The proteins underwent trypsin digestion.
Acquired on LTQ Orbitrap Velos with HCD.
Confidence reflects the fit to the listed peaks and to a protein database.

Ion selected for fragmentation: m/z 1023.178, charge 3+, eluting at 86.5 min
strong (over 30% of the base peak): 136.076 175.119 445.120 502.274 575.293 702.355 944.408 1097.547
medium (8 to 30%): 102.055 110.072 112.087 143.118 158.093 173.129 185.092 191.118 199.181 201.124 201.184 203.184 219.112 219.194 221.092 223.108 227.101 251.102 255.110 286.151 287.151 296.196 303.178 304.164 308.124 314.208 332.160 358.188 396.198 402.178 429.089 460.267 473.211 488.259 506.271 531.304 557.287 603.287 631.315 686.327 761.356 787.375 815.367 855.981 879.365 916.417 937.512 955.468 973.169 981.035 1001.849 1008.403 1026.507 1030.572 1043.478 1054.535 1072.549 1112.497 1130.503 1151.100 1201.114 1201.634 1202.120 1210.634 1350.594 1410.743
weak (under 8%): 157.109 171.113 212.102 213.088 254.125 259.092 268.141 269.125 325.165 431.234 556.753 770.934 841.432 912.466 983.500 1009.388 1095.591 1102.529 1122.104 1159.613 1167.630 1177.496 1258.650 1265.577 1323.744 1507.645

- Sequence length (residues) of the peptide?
  27 amino acid residues.

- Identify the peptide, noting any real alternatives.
    [+42.0106]-AAFRDM[+15.9949]EEVSYGLLSLLAANRAEAQQR	0.99

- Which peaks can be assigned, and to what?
  imm(E) at 102.06, imm(R-NH3) at 112.09, imm(Y) at 136.08, internal-GL-CO at 143.12, y_1-H2O at 157.11, y_1-NH3 at 158.09, internal-GL at 171.11, internal-LS-CO at 173.13, y_1 at 175.12, b_2 at 185.09, internal-AF-CO at 191.12, internal-LS at 201.12, internal-AF at 219.11, internal-YG at 221.09, internal-SY-CO at 223.11, internal-SY at 251.10, internal-EE at 259.09, y_2-NH3 at 286.15, internal-LLS-H2O at 296.20, y_2 at 303.18, a_3 at 304.16, internal-SYG at 308.12, internal-LLS at 314.21, b_3 at 332.16, y_3 at 431.23, a_4 at 460.27, b_4 at 488.26, y_4 at 502.27, a_5 at 575.29, b_5 at 603.29, y_5 at 631.32, b_6-CH4SO at 686.33, y_6 at 702.36, y_14^2+ at 770.93, b_7-CH4SO at 815.37, y_7-NH3 at 841.43, y_16^2+ at 855.98, b_7 at 879.37, y_17^2+ at 937.51, b_8-CH4SO at 944.41, y_8-NH3 at 955.47, y_18^2+ at 981.04, p-CH4SO^3+ at 1001.85, b_8 at 1008.40, y_9-NH3 at 1026.51, y_19^2+ at 1030.57, b_9-CH4SO at 1043.48, y_10-NH3 at 1097.55, b_10-CH4SO at 1130.50, y_21-NH3^2+ at 1151.10, y_21^2+ at 1159.61, b_10-NH3 at 1177.50, y_11-NH3 at 1210.63, b_12-CH4SO at 1350.59, y_13-NH3 at 1410.74

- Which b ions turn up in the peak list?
  b2, b3, b4, b5, b7 and b8.

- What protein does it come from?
  Kinetochore protein Spc24 (Spc24, D4A1C5, Rattus norvegicus), residues 2 to 28; number of other genes with the same peptide: 1.

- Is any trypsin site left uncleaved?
  Number missed: 2, directly after R4 and R21.

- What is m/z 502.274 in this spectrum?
  The peak at m/z 502.274 belongs to y_4, i.e. the last 4 residues (AQQR), charge 1+.